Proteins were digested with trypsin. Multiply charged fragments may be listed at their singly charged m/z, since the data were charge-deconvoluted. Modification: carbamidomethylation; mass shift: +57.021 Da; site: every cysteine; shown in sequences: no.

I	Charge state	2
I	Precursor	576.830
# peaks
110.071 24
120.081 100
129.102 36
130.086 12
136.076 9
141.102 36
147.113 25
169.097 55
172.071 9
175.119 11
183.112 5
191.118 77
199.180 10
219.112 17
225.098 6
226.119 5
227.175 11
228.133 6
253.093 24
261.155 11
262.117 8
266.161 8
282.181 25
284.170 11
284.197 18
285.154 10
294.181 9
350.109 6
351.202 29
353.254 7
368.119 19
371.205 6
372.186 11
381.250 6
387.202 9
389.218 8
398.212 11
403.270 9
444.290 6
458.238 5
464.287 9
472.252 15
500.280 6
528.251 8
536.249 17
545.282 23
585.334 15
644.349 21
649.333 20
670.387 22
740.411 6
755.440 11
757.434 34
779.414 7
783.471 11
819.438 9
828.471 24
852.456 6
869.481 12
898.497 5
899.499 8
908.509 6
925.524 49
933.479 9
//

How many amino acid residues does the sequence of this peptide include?
11 amino acid residues.

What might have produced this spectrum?
AGVPALVFNHK (99%)

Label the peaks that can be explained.
120.081 [imm. F], 925.524 [y8], 129.102 [y1-H2O], 757.434 [y6], 282.181 [int(PAL)], 147.113 [y1], 110.071 [imm. H], 828.471 [y7], 545.282 [y4], 644.349 [y5], 284.197 [int(ALV)], 130.086 [y1-NH3], 869.481 [b9], 398.212 [y3], 284.170 [y2], 755.440 [b8], 528.251 [y4-NH3], 266.161 [y2-H2O], 740.411 [y6-NH3], 852.456 [b9-NH3], 228.133 [b3], 381.250 [int(VPAL)]